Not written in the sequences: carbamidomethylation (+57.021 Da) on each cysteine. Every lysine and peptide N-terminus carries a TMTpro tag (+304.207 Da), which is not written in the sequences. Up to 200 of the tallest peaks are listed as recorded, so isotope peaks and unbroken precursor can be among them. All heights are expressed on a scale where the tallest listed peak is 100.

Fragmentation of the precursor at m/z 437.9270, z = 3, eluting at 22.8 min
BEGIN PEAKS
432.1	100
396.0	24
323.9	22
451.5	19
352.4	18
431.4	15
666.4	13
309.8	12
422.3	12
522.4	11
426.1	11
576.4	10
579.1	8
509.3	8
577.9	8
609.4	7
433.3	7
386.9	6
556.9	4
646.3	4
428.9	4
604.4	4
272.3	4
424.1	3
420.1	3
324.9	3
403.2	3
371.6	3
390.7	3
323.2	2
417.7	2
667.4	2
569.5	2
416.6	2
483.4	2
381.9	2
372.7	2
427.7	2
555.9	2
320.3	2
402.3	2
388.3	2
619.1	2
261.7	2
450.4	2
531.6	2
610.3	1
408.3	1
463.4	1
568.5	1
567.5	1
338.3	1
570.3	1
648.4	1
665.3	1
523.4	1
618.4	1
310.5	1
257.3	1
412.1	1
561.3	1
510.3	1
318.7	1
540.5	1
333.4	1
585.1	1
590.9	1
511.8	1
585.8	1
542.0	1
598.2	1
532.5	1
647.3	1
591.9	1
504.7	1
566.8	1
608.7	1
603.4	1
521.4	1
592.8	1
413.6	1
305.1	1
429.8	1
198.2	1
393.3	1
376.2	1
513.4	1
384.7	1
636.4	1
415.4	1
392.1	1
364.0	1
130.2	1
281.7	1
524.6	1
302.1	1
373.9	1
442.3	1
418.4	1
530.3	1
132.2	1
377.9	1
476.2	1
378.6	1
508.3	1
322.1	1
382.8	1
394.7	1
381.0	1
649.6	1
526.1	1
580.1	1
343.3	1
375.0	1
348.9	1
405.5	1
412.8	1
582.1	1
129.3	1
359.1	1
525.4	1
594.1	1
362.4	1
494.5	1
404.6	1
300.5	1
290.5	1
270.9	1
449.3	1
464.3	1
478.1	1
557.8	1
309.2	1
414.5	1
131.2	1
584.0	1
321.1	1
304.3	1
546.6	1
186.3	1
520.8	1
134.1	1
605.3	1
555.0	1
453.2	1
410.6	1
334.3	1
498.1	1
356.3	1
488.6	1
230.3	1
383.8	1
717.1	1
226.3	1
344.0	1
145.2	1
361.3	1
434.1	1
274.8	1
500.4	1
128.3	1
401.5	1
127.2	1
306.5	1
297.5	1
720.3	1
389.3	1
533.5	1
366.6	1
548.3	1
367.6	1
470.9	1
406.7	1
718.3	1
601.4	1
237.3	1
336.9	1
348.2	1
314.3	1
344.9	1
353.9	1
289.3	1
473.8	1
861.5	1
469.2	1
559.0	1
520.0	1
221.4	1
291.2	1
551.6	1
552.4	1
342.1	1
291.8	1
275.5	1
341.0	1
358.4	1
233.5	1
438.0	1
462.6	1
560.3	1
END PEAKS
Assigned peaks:
- 451.5: y1+
- 522.4: y2+
- 609.4: y3+
- 666.4: y4+
- 509.3: b2+
- 646.3: b3+
- 323.9: b3++
- 352.4: b4++
- 396.0: b5++
- 386.9: b5-H2O++
- 432.1: precursor-H2O+++
- 510.3: b2+ iso1
- 523.4: y2+ iso1
- 610.3: y3+ iso1
- 647.3: b3+ iso1
- 667.4: y4+ iso1
Ranked matches:
  FGHGSAK	0.98
Theoretical neutral mass: 1310.7592 Da | Explained intensity: 53% | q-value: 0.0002 | From protein: ATP-binding cassette sub-family F member 2 (ABCF2, Q9UG63) | Location: 345-351 | Precursor neutral mass: 1310.759 Da | Residues the ladder does not order: F1-G2

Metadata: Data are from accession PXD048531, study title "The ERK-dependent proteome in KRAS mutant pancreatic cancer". The origin of the sample is Homo sapiens. Experimental condition: material: cultured cells; health: pancreatic ductal adenocarcinoma (KRAS mutant); extract: total peptides (global proteome); multiplexed conditions: SCH772984 1 uM vs vehicle (DMSO), 1 h and 24 h; fraction: 16. Proteolysis: trypsin. Fragmentation: CID; instrument: Orbitrap Fusion Lumos. The fragment scans are low resolution (about ±0.5 m/z).